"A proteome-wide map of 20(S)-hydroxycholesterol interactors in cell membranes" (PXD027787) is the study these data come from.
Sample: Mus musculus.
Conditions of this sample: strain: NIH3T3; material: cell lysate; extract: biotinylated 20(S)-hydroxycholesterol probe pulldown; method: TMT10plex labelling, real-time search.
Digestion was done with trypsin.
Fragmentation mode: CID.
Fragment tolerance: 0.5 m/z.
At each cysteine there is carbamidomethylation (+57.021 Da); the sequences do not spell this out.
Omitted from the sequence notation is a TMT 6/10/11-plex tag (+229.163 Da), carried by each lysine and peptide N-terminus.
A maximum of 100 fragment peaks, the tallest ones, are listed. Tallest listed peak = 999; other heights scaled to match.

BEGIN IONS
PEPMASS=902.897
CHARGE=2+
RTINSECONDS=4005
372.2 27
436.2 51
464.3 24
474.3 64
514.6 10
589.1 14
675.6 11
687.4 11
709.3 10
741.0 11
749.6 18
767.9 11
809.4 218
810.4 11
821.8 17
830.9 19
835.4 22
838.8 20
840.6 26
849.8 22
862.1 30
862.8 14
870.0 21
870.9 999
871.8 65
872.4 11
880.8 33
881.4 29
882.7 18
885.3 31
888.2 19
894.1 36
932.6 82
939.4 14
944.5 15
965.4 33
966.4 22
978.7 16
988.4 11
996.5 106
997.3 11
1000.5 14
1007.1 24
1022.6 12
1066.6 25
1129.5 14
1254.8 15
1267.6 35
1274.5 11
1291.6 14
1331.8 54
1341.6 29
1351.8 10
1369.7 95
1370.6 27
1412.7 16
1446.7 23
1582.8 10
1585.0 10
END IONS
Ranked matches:
#1 EDGYDGVTSTDNM[Oxidation]R [0.99]
PTMs: oxidation on M13; Formula: C69[13C]4H114N19[15N]O31S; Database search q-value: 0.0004
Annotated peaks:
436.2 → y3
474.3 → b2
809.4 → b5
810.4 → b5 isotope
840.6 → y7
894.1 → prec-H2O++
965.4 → b7
966.4 → b7 isotope
996.5 → y9
997.3 → y9 isotope
1066.6 → b8
1341.6 → a11
1369.7 → b11
1370.6 → b11 isotope
1446.7 → y13